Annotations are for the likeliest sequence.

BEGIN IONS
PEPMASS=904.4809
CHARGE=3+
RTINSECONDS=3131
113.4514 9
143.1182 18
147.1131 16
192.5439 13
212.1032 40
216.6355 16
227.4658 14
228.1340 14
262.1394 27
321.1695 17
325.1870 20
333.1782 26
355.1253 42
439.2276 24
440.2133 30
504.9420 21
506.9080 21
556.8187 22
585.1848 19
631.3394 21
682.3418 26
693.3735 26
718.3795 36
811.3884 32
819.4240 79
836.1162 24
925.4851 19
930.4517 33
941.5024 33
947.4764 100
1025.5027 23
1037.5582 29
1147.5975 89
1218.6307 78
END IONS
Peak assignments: y1 at 147.1131, y2 at 262.1394, y3 at 333.1782, y6 at 631.3394, y7 at 718.3795, y8 at 819.4240, y9 at 947.4764, y11 at 1147.5975, y12 at 1218.6307, b8 at 941.5024, y9-NH3 at 930.4517, b3-H2O at 355.1253, b7-NH3 at 811.3884, b9-NH3 at 1037.5582, int NP at 212.1032, int NI at 228.1340, int INP at 325.1870, int INPN at 439.2276
Putative peptide: EENIQTLLINPNIATVQTSQGLADK with an M+1 precursor (confidence 90%)
Modifications: none; Formula: C116H196N32O42; Calculated mass: 2709.4185 Da; Explained intensity: 70%; Cleavages seen: 10 of 24; From protein: Multifunctional protein CAD (CAD, P27708); Position in protein: 425-449; Measured neutral mass: 2710.421 Da (M+1 peak); Order not fixed by the main ion series: E1-L8, I9-I13, T15-V16, Q20-L22

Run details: Material from Homo sapiens was analysed. Digestion enzyme: trypsin. Fragmentation type: HCD.